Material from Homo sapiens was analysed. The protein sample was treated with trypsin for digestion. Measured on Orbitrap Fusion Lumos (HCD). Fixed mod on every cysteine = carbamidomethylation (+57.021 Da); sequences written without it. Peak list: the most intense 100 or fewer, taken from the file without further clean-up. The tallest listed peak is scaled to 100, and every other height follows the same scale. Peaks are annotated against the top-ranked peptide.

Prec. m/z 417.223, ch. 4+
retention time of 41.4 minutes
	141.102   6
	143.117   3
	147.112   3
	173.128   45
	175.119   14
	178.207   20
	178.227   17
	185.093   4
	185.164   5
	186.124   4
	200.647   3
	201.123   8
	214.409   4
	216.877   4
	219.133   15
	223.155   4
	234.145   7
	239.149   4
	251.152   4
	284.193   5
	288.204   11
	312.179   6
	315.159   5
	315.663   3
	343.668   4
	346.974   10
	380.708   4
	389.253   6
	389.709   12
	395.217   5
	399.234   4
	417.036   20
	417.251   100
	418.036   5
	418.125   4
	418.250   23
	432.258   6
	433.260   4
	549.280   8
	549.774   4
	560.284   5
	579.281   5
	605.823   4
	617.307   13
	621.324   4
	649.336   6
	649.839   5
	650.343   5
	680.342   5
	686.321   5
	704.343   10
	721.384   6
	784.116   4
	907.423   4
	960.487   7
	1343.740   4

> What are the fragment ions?
147.112 [y(1) +K], 389.253 [y(2) +K(gg)], 960.487 [y(7)], 549.280 [y(8)++ +H], 605.823 [y(9)++ +I], 649.336 [y(10)++ +S], 201.123 [b(2) +SL], 173.128 [a(2)], 649.839 [y(10)++ M+1], 650.343 [y(10)++ M+2]

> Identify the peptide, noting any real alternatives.
SLAPSIHGHDYVK(gg)K (good)

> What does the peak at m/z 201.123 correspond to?
The ion b(2) gives the peak at m/z 201.123; it corresponds to the first 2 residues (SL), charge 1+.